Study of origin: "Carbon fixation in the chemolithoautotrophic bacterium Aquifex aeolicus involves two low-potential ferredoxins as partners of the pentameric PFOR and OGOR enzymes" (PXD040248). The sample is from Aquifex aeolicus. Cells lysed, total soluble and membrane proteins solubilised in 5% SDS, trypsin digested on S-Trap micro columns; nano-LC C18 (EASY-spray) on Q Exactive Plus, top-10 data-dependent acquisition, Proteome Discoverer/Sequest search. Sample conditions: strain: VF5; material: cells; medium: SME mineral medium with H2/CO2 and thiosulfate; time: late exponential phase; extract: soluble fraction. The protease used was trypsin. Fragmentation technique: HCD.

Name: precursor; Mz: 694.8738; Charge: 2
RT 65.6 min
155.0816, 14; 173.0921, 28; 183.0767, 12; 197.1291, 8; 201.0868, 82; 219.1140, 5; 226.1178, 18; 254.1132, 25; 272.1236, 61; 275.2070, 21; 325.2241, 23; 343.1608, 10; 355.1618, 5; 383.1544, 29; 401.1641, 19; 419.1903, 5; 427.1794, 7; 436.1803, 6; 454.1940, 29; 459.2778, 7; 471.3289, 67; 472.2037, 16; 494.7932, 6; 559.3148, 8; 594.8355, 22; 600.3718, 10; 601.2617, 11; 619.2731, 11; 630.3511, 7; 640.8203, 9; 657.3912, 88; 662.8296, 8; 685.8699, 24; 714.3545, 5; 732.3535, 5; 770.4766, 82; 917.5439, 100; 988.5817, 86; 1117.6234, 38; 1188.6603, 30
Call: EAAEAFLGEPVKK
Conf.: 0.99
Competing matches: -
Theoretical neutral mass: 1387.7347 Da
Precursor mass error: -1.2 ppm
Explained intensity: 93%
Cleavages seen: 10 of 12
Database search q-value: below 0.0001
Source protein: Chaperone protein DnaK (dnaK, O67118)
Protein positions: 129-141
Neutral mass: 1387.733 Da
Stretches of unproven order: P10-V11
Marked peaks: 275.2070 -> y2, 471.3289 -> y4, 600.3718 -> y5, 657.3912 -> y6, 770.4766 -> y7, 917.5439 -> y8, 459.2778 -> y8^2+, 988.5817 -> y9, 494.7932 -> y9^2+, 1117.6234 -> y10, 559.3148 -> y10^2+, 1188.6603 -> y11, 594.8355 -> y11^2+, 630.3511 -> y12^2+, 201.0868 -> b2, 272.1236 -> b3, 401.1641 -> b4, 472.2037 -> b5, 619.2731 -> b6, 732.3535 -> b7, 183.0767 -> b2-H2O, 254.1132 -> b3-H2O, 383.1544 -> b4-H2O, 454.1940 -> b5-H2O, 601.2617 -> b6-H2O, 173.0921 -> a2, 685.8699 -> precursor-H2O^2+, 197.1291 -> internal-PV, 219.1140 -> internal-AF, 325.2241 -> internal-PVK, 343.1608 -> internal-AAEA, 419.1903 -> internal-AEAF